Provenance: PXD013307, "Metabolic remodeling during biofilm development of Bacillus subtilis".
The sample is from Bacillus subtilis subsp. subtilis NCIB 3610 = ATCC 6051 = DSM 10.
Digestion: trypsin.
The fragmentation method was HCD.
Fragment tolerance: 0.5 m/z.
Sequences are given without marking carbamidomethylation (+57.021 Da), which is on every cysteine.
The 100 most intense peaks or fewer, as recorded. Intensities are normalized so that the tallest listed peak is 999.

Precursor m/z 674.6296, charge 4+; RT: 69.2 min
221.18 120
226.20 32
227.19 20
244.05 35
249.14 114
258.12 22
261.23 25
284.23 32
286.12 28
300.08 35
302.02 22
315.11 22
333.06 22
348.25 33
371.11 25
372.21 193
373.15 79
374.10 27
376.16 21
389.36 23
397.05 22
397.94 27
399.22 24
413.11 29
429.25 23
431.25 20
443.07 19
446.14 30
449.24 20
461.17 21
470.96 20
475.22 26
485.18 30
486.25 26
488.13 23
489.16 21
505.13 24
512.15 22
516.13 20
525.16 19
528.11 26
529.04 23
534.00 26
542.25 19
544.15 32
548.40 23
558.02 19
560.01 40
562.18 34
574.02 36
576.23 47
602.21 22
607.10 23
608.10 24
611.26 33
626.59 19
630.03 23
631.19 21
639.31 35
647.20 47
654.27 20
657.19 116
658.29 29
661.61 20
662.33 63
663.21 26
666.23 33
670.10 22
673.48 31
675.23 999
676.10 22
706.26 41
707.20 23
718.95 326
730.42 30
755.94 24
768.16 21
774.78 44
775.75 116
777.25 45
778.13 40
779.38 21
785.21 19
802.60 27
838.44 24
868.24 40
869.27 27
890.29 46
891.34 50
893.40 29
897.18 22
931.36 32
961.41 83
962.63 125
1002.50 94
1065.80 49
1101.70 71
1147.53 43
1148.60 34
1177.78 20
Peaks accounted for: 372.21 [y(4)], 485.18 [y(5)], 449.24 [y(9)++], 662.33 [y(13)++], 774.78 [y(15)++], 868.24 [y(16)++], 399.22 [b(4)], 607.10 [b(6)], 706.26 [b(7)], 777.25 [b(8)], 890.29 [b(9)], 961.41 [b(10)], 1147.53 [b(11)], 775.75 [b(22)+++], 258.12 [y(3)-NH3], 371.11 [a(4)], 707.20 [b(7) 13C], 1148.60 [b(11) 13C]
Sequence: (pyro)-QADTAHVALAWLLTRPAIDAIIPGAK (prob. 0.99)
Mods: cyclisation to pyroglutamate on the N-terminus; Chemical formula: C124H199N33O34; Calculated mass: 2694.4857 Da; Error: +1.3 ppm; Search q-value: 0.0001; Protein match: Uncharacterized oxidoreductase YccK (yccK, P46905); Position in protein: 256-281; Observed mass: 2694.489 Da; Order not shown by the fragments: Q1-T4, A5-H6, T14-A17, I18-I21, P23-K26